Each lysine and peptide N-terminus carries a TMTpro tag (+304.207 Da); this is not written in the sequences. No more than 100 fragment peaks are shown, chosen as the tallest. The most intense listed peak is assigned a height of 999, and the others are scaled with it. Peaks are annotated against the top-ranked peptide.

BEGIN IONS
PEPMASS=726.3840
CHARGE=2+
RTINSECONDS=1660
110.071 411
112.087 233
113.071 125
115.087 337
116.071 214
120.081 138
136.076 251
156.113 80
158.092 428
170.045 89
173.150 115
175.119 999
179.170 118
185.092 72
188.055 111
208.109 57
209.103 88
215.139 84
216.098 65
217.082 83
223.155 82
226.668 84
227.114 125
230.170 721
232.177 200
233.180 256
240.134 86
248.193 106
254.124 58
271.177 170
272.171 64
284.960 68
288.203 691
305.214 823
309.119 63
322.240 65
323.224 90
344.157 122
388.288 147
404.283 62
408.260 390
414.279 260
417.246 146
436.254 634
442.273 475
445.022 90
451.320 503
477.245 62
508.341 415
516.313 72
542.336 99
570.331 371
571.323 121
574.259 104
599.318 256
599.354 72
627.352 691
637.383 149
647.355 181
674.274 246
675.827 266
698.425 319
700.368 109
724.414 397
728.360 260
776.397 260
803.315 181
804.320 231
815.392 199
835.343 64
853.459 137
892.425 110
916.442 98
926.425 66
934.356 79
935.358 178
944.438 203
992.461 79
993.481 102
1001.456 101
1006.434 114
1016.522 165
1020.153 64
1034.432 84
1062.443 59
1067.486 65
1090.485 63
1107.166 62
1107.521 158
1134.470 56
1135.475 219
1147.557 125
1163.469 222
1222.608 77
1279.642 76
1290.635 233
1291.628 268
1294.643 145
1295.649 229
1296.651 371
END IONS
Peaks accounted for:
| m/z | ion |
|---|---|
| 451.320 | y1 |
| 508.341 | y2 |
| 637.383 | y3 |
| 724.414 | y4 |
| 853.459 | y5 |
| 1016.522 | y6 |
| 436.254 | b1 |
| 599.318 | b2 |
| 728.360 | b3 |
| 815.392 | b4 |
| 944.438 | b5 |
| 1001.456 | b6 |
| 926.425 | b5-H2O |
| 408.260 | a1 |
| 571.323 | a2 |
| 700.368 | a3 |
| 916.442 | a5 |
| 136.076 | imm Y |
| 305.214 | cleaved tag |
Candidates:
* MYESEGK	0.99
Monoisotopic mass: 1450.7623 Da
Explained intensity: 27%
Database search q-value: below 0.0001
Measured neutral mass: 1450.753 Da

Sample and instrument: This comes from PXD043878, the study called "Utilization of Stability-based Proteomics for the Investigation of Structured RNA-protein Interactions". The sample was prepared from Homo sapiens. Enzyme: trypsin. Instrument: Orbitrap Exploris 480 (fragmentation by HCD).